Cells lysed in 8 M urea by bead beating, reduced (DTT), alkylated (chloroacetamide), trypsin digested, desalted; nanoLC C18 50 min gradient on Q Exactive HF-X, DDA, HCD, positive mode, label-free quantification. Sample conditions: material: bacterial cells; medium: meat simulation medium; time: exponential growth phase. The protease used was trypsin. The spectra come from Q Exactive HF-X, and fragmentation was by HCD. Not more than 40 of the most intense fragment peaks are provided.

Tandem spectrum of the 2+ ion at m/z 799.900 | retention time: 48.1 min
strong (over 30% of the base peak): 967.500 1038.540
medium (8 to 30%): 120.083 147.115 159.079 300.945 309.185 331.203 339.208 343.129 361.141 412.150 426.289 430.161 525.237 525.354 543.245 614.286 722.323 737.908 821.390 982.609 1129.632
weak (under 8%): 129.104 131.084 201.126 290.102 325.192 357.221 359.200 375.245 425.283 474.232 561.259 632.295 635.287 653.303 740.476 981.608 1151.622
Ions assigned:
imm(F): 120.083
y1-H2O: 129.104
a2: 131.084
y1: 147.115
b2: 159.079
internal-SL: 201.126
internal-SDS: 290.102
internal-LAPG: 339.208
b4-H2O: 343.129
y3-H2O: 357.221
b4: 361.141
b5-H2O: 430.161
b6-H2O: 543.245
b6: 561.259
b7-H2O: 614.286
b7: 632.295
y9: 967.500
y10: 1038.540
y11: 1151.622
First choice: SASDSLAPGGFYAEVK 90%
Calculated mass: 1597.7624 Da; Cleavages seen: 6 of 15; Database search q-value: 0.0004; Measured neutral mass: 1597.785 Da; Termini: one end was not made by the enzyme